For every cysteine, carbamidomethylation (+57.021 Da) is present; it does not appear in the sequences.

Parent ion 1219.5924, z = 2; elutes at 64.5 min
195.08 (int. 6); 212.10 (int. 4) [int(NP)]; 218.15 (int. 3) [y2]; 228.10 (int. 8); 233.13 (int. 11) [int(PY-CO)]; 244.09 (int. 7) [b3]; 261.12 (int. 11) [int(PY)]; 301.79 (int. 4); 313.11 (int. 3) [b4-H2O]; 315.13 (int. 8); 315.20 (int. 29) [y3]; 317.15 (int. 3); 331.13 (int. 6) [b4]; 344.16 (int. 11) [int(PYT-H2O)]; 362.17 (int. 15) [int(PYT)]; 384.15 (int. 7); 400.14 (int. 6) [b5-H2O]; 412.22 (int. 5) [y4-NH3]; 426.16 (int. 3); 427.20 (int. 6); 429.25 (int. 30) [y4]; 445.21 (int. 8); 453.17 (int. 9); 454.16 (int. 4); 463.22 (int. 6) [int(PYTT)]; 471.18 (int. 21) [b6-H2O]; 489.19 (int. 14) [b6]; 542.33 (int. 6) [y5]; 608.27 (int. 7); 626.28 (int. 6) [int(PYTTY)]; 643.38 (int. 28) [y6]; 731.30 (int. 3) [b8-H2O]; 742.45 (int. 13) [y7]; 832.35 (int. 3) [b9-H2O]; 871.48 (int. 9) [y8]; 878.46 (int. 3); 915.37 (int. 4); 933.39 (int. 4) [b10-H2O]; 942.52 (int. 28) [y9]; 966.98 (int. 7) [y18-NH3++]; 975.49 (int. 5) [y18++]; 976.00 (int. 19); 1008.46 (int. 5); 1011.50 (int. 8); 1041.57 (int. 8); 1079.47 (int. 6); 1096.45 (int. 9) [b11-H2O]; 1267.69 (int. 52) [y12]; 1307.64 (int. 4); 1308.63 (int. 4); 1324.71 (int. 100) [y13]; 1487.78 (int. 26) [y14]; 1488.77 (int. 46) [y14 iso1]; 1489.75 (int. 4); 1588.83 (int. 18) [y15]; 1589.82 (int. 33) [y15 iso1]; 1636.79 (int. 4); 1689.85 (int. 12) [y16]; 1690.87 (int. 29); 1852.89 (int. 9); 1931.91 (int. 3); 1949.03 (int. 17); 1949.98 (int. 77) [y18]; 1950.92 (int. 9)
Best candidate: AGDSSAPYTTYGPEVAEVTINPAK
Estimated confidence: 99%
PTMs: none | Chemical formula: C107H164N26O39 | Theoretical neutral mass: 2437.1649 Da | Mass error: +2.2 ppm | Cleavages seen: 16 of 23 | Protein: Elongation factor 1-beta (SMACR_07431, A0A8S8ZQ80) | Position in protein: 71-94 | Species: Sordaria macrospora | Precursor neutral mass: 2437.170 Da | Cleavage: one end was not made by the enzyme | Residues the ladder does not order: A1-D3, S5-A6, P7-Y8, P13-V15, A23-K24

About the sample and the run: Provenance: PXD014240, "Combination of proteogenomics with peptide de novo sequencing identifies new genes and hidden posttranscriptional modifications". Organism of origin: Sordaria macrospora. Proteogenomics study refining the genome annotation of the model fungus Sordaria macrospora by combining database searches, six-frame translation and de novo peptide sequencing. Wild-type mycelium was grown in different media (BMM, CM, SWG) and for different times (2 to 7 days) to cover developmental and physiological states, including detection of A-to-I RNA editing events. The sample: strain: R19027 (wild type); genotype: wild type; genome: PRJNA391581; material: mycelium; time: 7 days; medium: BMM liquid medium; method: trypsin digestion, pH 8. Digestion of the proteins employed trypsin.